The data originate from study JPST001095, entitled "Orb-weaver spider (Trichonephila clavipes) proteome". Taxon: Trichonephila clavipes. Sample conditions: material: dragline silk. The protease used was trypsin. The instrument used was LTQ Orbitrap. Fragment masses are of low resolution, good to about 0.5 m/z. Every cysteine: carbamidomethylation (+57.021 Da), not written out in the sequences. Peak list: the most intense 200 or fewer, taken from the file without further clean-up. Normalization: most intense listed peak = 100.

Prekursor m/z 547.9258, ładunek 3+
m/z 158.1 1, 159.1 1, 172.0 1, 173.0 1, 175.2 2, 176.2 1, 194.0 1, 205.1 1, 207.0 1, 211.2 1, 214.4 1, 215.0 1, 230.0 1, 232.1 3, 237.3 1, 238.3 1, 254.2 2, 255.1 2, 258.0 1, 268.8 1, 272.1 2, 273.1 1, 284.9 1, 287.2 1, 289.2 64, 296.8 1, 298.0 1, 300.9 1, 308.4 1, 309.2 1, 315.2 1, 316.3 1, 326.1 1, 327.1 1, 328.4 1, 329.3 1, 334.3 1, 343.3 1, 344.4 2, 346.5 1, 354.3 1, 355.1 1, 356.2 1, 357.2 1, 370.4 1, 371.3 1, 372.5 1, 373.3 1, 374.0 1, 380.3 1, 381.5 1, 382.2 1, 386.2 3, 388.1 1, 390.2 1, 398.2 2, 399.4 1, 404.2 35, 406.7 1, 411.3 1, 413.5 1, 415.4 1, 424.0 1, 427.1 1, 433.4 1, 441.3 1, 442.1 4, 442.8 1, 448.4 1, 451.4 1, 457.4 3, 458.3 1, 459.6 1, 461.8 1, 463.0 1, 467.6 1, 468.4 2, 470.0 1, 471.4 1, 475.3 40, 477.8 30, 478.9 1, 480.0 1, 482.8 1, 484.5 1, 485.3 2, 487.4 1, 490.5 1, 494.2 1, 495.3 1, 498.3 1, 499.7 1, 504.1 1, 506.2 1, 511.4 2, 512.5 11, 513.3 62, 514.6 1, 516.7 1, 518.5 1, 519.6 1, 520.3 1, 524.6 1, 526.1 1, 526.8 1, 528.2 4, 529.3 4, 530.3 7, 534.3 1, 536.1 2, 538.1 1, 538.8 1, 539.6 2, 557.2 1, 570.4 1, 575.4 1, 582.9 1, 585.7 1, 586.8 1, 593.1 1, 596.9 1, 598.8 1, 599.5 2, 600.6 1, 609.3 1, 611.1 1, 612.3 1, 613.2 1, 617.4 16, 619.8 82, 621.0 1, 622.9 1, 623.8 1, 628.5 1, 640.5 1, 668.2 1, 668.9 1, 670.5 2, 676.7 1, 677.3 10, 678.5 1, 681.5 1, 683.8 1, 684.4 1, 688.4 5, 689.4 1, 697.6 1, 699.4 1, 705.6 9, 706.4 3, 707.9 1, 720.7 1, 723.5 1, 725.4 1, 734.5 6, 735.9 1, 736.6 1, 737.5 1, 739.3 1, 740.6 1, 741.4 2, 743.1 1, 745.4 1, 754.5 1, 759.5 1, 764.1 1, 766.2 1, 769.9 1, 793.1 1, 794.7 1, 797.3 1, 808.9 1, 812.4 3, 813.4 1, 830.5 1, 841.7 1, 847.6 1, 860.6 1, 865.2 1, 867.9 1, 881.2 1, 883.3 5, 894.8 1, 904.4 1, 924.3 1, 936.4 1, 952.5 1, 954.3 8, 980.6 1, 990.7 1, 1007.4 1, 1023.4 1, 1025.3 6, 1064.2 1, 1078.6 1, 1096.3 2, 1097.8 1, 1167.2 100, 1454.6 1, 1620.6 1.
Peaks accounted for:
175.2,y1
232.1,y2
289.2,y3
386.2,y4-H2O
398.2,b5
404.2,y4
475.3,y5
477.8,b13++
513.3,b14++
528.2,y6-H2O
529.3,y6-NH3
617.4,y7
619.8,b17++
677.3,b18++
688.4,y8
689.4,y8 isotope
705.6,b19++
734.5,b20++
812.4,b11
813.4,b11 isotope
883.3,b12
954.3,b13
Match: GPGGESGGAAAAAAAAADGGR 99%
PTMs: none
Elemental formula: C64H104N24O27
Intensity explained: 64%
Bond coverage: 10 of 20
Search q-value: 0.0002